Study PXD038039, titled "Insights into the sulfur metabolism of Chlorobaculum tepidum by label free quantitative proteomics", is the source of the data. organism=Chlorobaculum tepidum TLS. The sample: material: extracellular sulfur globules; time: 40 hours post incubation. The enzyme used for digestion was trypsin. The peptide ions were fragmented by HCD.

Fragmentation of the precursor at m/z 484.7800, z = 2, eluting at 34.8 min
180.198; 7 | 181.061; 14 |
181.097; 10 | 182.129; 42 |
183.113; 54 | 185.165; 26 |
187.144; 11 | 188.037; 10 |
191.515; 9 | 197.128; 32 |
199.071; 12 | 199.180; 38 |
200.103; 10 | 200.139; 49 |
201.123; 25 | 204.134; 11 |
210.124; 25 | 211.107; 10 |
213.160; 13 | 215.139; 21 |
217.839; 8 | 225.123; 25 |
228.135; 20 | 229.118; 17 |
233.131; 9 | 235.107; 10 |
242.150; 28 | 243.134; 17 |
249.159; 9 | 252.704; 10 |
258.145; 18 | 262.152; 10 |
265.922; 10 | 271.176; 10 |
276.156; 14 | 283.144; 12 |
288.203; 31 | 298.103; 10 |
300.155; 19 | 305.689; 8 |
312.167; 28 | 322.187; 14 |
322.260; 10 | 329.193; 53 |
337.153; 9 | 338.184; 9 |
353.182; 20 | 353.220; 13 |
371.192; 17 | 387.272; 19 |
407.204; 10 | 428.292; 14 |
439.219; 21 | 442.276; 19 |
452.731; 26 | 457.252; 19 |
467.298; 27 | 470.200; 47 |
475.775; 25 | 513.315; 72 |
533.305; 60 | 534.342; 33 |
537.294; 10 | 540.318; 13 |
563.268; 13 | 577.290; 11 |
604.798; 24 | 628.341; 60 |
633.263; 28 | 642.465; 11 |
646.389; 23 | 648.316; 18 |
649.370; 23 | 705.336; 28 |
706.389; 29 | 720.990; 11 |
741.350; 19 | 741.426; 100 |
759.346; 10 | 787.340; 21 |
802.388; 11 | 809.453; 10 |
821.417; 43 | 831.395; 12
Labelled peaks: y3 = 329.193; y4 = 442.276; y5 = 513.315; y6 = 628.341; y7 = 741.426; b2 = 228.135; y3-NH3 = 312.167; b2-H2O = 210.124; b2-NH3 = 211.107; b4-NH3 = 439.219; a2 = 200.139; parent-H2O^2 = 475.775; int LDA = 300.155
Match: QVLDAIPGR - very strong
PTMs: none
Molecular formula: C42H73N13O13
Matched intensity: 28%
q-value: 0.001
Protein: prolyl oligopeptidase (CT1301, Q8KCV9)
Residues: 45-53
Species: Chlorobaculum tepidum
Precursor neutral mass: 967.545 Da
Residues whose order the peaks leave open: Q1-V2, P7-R9